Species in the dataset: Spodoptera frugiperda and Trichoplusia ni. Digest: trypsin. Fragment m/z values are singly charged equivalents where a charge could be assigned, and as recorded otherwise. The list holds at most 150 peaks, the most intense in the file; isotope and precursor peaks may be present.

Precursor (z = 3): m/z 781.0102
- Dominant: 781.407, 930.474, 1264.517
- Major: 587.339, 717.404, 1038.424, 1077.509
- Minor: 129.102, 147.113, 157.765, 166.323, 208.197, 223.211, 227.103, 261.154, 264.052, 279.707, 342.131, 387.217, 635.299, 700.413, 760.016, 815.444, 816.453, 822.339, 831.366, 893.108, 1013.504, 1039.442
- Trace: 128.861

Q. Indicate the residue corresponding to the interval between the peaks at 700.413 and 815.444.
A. Difference 115.031, in line with aspartate (D) (residue mass 115.027).

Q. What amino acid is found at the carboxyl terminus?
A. The residue is lysine (K).

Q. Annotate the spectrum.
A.
m/z 147.113: y1
m/z 261.154: y2
m/z 822.339: y7
m/z 1038.424: y9
m/z 1264.517: y11
m/z 387.217: b3
m/z 587.339: b5
m/z 700.413: b6
m/z 815.444: b7
m/z 930.474: b8
m/z 1077.509: b9
m/z 129.102: y1-H2O
m/z 1013.504: b9-CH4SO
m/z 227.103: internal PE
m/z 342.131: internal PED

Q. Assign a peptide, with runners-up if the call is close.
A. RVMSLLDDM[Oxidation]PEDTSETDENK
ID confidence: 99%